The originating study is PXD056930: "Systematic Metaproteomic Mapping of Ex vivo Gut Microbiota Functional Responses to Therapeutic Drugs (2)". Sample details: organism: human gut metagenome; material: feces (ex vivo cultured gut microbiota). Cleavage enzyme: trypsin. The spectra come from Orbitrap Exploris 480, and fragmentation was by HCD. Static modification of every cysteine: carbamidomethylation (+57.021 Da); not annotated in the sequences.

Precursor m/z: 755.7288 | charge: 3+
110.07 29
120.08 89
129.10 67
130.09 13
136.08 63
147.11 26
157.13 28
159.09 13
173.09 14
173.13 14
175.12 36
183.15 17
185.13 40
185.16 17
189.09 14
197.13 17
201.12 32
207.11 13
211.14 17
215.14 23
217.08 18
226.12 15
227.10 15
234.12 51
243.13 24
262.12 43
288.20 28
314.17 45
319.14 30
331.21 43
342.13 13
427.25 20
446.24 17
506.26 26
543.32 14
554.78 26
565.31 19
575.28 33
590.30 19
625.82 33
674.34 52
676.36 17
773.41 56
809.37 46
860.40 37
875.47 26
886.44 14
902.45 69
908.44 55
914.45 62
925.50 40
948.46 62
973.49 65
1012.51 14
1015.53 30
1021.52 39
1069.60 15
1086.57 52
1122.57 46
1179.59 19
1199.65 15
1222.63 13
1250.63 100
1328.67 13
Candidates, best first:
  SELLRGEEPPAAIEVVEDGVR [very strong, 99%]
Modifications: none | Calculated mass: 2264.1648 Da | Error: -0.1 ppm
Fragment annotation: 175.12 (y1), 189.09 (a2), 217.08 (b2), 314.17 (AIE internal), 331.21 (y3), 446.24 (y4), 506.26 (b9^2), 554.78 (b10^2), 575.28 (y5), 590.30 (b11^2), 625.82 (b12^2), 674.34 (y6), 676.36 (y13^2), 773.41 (y7), 902.45 (y8), 914.45 (b8), 1015.53 (y9), 1086.57 (y10), 1179.59 (b11), 1222.63 (a12), 1250.63 (b12)